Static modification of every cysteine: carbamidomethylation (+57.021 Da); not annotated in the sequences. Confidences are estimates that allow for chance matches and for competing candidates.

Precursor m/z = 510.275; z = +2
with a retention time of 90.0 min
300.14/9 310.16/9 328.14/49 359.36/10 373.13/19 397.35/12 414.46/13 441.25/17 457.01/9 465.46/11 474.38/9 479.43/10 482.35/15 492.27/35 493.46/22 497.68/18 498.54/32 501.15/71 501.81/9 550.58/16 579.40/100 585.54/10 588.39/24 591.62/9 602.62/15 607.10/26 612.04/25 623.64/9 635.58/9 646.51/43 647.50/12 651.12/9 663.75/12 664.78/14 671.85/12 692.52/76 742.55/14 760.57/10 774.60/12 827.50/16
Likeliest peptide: (+26)-DGELGYVLK, 0.80; else another sequence or form, 0.20
Peak assignments:
a3	300.14
b3-H2O	310.16
b3	328.14
y3	359.36
b4	441.25
precursor-H2O 2+	501.15
y5	579.40
y6	692.52

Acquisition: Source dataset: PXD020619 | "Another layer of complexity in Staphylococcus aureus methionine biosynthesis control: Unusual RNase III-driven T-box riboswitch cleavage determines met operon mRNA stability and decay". Sampled organism(s): Staphylococcus aureus subsp. aureus str. Newman. Proteolytic enzyme: trypsin. For these spectra the fragmentation method was CID. Fragments were measured at unit resolution, so match them within 0.5 m/z.